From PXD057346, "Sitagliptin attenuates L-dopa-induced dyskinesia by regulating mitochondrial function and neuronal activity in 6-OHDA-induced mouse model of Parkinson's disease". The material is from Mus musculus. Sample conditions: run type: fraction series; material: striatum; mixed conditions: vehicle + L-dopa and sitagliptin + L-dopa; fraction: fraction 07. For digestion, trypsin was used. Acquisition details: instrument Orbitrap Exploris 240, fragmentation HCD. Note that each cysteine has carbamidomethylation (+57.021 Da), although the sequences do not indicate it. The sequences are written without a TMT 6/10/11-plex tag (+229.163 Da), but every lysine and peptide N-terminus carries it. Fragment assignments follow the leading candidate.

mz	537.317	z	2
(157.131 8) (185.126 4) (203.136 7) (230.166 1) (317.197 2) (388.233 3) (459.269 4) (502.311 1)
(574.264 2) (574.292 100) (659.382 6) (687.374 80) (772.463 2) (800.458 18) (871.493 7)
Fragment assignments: 203.136: y2 +LA | 317.197: b1 +S | 388.233: b2 +A | 459.269: b3 +A | 574.292: b4 +D | 687.374: b5 +I | 800.458: b6 +I | 871.493: b7 +A | 185.126: y2-H2O | 659.382: a5 | 772.463: a6 | 230.166: cleaved tag
Call: SAADIIALA, probability 99%
Modified residues: only the fixed ones
Formula: C45[13C]4H85N10[15N]O15
Theoretical neutral mass: 1072.6331 Da
Explained intensity: 95%
From protein: Dihydropyrimidinase-related protein 1 (Crmp1, P97427)
Location: 259-267
Protein's organism: Mus musculus
Cleavage: one end was not made by the enzyme